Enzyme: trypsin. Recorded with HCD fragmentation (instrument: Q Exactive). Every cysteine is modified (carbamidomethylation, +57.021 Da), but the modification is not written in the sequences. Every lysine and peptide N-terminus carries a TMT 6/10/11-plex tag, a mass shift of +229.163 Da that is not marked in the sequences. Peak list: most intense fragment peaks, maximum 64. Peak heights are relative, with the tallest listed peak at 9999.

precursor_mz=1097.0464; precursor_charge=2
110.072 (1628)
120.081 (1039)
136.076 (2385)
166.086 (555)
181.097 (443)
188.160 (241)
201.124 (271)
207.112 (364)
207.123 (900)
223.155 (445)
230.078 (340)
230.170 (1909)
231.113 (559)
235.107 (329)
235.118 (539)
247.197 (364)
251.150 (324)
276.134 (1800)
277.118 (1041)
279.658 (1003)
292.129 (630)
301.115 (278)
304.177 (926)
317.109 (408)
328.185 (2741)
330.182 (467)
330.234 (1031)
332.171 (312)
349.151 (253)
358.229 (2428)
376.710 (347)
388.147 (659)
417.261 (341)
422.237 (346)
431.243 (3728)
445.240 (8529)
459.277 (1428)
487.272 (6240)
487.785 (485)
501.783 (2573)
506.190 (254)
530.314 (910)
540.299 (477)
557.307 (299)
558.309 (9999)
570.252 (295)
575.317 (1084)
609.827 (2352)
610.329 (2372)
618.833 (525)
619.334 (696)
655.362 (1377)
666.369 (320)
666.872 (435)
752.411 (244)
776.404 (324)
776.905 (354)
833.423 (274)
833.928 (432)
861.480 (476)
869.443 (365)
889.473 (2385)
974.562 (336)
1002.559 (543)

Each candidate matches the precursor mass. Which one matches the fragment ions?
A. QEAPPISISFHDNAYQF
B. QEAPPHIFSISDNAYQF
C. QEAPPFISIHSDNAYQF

Answer: B, QEAPPHIFSISDNAYQF. The b and y ion matches total 8 for A, 12 for B and 8 for C.

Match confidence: very high, 99%
Fragment matches: 110.07: imm H, 120.08: imm F, 136.08: imm Y, 166.09: y1, 201.12: int. SI, 207.11: int. FS-CO, 207.12: int. PH-CO, 223.16: int. HI-CO, 230.08: int. DN, 230.17: intact tag, 235.11: int. FS, 235.12: int. PH, 251.15: int. HI, 276.13: y2-H2O, 277.12: y2-NH3, 292.13: int. YQ, 301.12: int. DNA, 317.11: int. SDN, 330.23: a1, 332.17: int. PPH, 349.15: int. NAY, 358.23: b1, 388.15: int. SDNA, 459.28: a2, 487.27: b2, 530.31: a3, 540.30: b3-H2O, 558.31: b3, 575.32: b8++, 609.83: b9-H2O++, 610.33: b9-H2O++ isotope, 618.83: b9++, 619.33: b9++ isotope, 655.36: b4, 666.37: b10-H2O++, 666.87: b10-H2O++ isotope, 752.41: b5, 776.40: b12++, 776.91: b12++ isotope, 833.42: b13++, 833.93: b13++ isotope, 861.48: a6, 889.47: b6, 974.56: a7, 1002.56: b7